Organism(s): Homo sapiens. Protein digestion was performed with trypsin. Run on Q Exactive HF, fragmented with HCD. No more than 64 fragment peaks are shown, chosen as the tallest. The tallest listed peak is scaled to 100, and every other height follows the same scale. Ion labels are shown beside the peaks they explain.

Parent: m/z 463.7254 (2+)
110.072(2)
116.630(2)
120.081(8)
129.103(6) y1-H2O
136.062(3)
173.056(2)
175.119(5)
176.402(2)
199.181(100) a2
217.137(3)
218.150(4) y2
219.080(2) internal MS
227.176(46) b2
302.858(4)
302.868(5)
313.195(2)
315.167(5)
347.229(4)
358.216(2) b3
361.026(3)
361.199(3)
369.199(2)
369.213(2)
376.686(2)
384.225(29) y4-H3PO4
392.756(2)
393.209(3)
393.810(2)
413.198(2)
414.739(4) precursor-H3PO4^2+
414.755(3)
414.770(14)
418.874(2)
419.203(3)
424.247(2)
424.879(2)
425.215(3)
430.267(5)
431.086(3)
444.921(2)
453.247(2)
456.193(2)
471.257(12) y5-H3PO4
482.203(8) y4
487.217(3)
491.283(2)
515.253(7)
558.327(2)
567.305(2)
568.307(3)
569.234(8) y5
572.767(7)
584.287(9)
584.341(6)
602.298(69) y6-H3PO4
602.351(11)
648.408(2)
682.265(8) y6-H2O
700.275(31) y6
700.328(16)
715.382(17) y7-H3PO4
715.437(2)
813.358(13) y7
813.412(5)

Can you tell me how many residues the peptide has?
Residue count: 8.

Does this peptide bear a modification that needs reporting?
Affirmative: phosphorylation on S6.

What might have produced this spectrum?
ILMSPS(+79.97)AK
How sure: 98%
Lower-ranked matches: n/a

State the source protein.
Inositol polyphosphate-5-phosphatase A (INPP5A, Q14642), residues 351 to 358.